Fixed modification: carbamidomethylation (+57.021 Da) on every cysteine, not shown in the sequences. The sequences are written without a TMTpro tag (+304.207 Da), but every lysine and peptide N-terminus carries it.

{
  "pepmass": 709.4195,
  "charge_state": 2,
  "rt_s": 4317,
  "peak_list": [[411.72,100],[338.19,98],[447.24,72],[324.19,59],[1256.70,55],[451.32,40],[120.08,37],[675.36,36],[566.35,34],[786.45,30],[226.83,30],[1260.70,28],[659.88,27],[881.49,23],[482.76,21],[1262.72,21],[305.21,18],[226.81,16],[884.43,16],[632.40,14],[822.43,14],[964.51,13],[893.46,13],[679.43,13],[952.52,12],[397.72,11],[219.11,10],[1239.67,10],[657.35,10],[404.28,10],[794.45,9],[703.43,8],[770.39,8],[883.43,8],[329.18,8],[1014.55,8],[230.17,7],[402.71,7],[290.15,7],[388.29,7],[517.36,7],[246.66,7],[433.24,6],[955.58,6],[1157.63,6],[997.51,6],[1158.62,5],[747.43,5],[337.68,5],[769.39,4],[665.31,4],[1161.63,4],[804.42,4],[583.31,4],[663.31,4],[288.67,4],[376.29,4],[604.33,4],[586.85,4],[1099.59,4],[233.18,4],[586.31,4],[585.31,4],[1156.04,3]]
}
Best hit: VIDALRAEQV, probability 0.90
Elemental formula: C56[13C]7H109N15[15N]2O19 | Calculated monoisotopic mass: 1416.8261 Da | Cleavages seen: 5 of 9 | Precursor neutral mass: 1416.824 Da
What each peak is:
305.21 cleaved tag
376.29 a1
404.28 b1
517.36 b2
586.85 b8²⁺
632.40 b3
703.43 b4
786.45 y7
884.43 y8-NH3
955.58 b6-NH3
1014.55 y9

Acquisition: Digestion protease: trypsin. Instrument = Orbitrap Fusion Lumos.